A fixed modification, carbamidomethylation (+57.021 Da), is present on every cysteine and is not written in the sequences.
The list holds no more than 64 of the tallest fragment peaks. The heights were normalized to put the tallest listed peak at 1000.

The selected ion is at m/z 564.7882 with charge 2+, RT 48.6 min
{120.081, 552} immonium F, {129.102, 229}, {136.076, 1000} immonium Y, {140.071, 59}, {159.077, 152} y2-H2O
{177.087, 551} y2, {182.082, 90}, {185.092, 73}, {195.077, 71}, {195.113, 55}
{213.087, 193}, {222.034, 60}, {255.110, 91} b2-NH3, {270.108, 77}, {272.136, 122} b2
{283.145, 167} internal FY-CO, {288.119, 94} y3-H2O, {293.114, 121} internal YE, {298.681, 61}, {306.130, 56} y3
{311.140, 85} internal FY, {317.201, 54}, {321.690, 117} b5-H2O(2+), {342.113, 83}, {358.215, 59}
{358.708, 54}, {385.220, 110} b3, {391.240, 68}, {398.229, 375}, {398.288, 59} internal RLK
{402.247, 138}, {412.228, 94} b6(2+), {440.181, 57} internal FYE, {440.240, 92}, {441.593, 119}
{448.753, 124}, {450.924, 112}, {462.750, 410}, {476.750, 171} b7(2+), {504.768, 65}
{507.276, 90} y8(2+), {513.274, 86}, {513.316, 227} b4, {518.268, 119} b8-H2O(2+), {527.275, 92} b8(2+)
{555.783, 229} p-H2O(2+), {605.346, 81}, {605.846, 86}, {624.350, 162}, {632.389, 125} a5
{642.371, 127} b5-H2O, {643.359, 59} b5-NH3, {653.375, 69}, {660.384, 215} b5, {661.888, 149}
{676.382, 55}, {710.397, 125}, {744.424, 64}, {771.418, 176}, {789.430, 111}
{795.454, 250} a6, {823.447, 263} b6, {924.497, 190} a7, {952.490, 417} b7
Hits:
1. DRLKFYETG (confidence 0.99)
Mods: none | Precursor mass error: +0.6 ppm | Backbone bonds with an ion: 8 of 8 | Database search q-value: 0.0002 | Protein match: Nucleolar protein 56 (LOC113494788, A0A7E5VL44) | Protein positions: 405-413 | Precursor neutral mass: 1127.562 Da | Order not fixed by the main ion series: none

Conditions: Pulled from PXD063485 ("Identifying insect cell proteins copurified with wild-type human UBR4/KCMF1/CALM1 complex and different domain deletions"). Sampled organism(s): Trichoplusia ni. The sample: strain: High Five cells; material: purified recombinant human UBR4/KCMF1/CALM1 complex with copurified insect proteins; extract: HisTrap affinity and size-exclusion purification. The protein sample was treated with Asp-N for digestion. Acquired on Orbitrap Exploris 480 with HCD.